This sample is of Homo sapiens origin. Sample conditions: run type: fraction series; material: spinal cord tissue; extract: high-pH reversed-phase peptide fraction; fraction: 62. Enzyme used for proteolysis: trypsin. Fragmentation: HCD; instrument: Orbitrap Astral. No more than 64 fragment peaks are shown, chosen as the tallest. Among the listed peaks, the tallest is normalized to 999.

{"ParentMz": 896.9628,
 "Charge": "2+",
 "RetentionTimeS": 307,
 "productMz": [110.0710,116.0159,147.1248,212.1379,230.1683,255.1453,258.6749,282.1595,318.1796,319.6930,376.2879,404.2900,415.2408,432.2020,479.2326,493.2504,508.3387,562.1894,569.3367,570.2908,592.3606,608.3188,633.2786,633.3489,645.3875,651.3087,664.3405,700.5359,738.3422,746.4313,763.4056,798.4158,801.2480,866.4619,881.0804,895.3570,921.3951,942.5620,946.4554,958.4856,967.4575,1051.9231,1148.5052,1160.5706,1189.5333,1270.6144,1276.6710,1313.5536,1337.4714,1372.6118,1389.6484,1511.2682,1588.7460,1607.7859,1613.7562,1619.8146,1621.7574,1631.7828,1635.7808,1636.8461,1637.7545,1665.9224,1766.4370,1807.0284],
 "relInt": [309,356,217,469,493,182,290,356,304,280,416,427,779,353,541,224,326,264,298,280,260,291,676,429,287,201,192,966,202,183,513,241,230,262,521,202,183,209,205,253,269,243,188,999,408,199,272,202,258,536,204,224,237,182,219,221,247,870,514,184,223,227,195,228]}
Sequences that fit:
#1 [TMTpro]-VNDLTIAESNC[Carbamidomethyl]PR: high, 99%
Modified residues: a TMTpro tag on the N-terminus and carbamidomethylation on C11
Molecular formula: C68[13C]7H126N20[15N]2O26S
Error: +0.0 ppm
Intensity explained: 23%
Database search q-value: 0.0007
Protein: Collagen alpha-3(VI) chain (COL6A3, P12111)
Specificity: one end was not made by the enzyme
Order taken from the database: N2-D3, I6-E8, S9-N10, C11-R13
Marked peaks:
- 255.1453: y2-NH3
- 376.2879: a1
- 404.2900: b1
- 432.2020: y3
- 633.2786: y5
- 633.3489: b3
- 746.4313: b4
- 942.5620: b6-H2O
- 946.4554: y8
- 1160.5706: y10
- 1372.6118: y12-NH3
- 1389.6484: y12